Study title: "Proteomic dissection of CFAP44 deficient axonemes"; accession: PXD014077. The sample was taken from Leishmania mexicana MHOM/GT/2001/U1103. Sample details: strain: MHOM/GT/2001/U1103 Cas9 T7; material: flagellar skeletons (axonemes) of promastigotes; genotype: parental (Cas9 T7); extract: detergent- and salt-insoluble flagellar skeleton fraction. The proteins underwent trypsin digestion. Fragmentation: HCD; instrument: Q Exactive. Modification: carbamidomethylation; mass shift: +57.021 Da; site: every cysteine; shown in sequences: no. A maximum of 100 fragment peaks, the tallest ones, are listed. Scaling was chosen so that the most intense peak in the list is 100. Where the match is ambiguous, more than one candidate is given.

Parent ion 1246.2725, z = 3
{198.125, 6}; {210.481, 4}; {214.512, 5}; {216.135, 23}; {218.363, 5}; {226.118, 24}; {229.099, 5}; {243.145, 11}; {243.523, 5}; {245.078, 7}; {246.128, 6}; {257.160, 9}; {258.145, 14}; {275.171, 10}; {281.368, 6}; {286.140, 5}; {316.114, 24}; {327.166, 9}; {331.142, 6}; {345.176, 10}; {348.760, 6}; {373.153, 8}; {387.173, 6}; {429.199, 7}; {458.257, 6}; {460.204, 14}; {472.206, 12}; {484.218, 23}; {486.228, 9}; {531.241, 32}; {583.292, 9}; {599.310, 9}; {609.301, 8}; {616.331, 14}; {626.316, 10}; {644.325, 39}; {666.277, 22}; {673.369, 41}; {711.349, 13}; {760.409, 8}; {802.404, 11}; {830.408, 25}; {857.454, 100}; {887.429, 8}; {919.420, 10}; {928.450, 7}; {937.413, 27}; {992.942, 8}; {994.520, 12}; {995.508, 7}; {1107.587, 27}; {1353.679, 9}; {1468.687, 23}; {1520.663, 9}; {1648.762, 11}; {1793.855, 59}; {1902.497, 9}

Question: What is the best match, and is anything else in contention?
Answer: SKEDAIWGEISVEWANKPLDDMDLHPSPMAVQK
Probability: 0.99

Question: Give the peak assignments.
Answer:
ion	m/z
y2	275.171
y6	673.369
y7	760.409
y8	857.454
y9	994.520
y10	1107.587
y12	1353.679
y13	1468.687
y16	1793.855
b2	216.135
b3	345.176
b4	460.204
b5	531.241
b6	644.325
b7	830.408
b8	887.429
y2-H2O	257.160
y2-NH3	258.145
b2-H2O	198.125
b3-H2O	327.166
b6-H2O	626.316
a6	616.331
a7	802.404
internal PM	229.099
internal NK	243.145
internal ED	245.078
internal EDA	316.114
internal WGE	373.153
internal SPMA	387.173
internal EDAI	429.199
internal PSPMAV	583.292

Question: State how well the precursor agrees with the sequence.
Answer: We calculate m/z 1246.2710, so the error is +1.2 ppm.

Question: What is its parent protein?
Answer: C2 domain-containing protein (LMXM_14_1440, E9APZ2), residues 375 to 407.